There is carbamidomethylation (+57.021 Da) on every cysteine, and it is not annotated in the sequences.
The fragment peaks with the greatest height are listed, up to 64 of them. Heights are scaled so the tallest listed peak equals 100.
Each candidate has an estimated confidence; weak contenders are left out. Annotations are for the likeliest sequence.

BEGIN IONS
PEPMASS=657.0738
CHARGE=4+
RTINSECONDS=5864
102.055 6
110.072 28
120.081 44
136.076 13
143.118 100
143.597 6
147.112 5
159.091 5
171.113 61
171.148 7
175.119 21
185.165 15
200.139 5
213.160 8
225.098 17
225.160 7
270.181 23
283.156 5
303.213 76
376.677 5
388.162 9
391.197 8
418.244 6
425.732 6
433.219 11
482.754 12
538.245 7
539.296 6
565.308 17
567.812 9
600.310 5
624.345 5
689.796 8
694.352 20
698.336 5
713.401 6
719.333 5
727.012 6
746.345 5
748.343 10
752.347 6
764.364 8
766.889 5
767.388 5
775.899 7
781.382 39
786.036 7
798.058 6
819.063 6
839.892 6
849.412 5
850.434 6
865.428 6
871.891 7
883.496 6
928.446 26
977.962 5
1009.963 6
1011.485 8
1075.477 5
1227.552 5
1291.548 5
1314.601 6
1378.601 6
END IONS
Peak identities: 175.119 -> y1 +R, 303.213 -> y2 +K, 418.244 -> y3 +D, 565.308 -> y4 +F, 283.156 -> y4++, 694.352 -> y5 +E, 781.382 -> y6 +S, 391.197 -> y6++, 928.446 -> y7 +F, 1075.477 -> y8 +M[+15.9949], 538.245 -> y8++, 1291.548 -> y10 +SE, 1378.601 -> y11 +S, 689.796 -> y11++, 746.345 -> y12++ +L, 871.891 -> y14++ +HN, 1009.963 -> y16++ +YI, 719.333 -> y17+++ +H, 748.343 -> y18+++ +S, 786.036 -> y19+++ +L, 819.063 -> y20+++ +V, 171.113 -> b2 +AV, 270.181 -> b3 +V, 883.496 -> b8, 567.812 -> b10++ +HN, 624.345 -> b11++ +L, 775.899 -> b14++ +SSE, 849.412 -> b15++ +M[+15.9949], 143.597 -> y2-NH3++, 764.364 -> y6-NH3, 1011.485 -> y8-CH4SO, 1314.601 -> y11-CH4SO, 839.892 -> y14-CH4SO++, 977.962 -> y16-CH4SO++, 766.889 -> b14-H2O++, 767.388 -> b14-NH3++, 143.118 -> a2, 185.165 -> internal VL-CO, 213.160 -> internal VL, 225.098 -> internal SH, 388.162 -> internal SHY, 102.055 -> immonium E, 110.072 -> immonium H, 120.081 -> immonium F, 136.076 -> immonium Y
Sequence: AVVLSHYIHNLSSEM[+15.9949]FSEFDKR [99%]
Theoretical neutral mass: 2624.2693 Da | Precursor mass error: -1.2 ppm | Explained intensity: 85% | Cleavages seen: 17 of 21 | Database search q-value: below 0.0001 | Source protein: Prolactin (PRL, P01236) | Location: 50-71 | Species: Homo sapiens | Observed mass: 2624.266 Da

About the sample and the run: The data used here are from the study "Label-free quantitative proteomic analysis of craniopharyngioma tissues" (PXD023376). The sample under study is from Homo sapiens. Sample details: material: tumor tissue; clinical group: adamantinomatous craniopharyngioma. The digest was prepared with trypsin. Instrument used: Q Exactive Plus. Fragmentation used: HCD.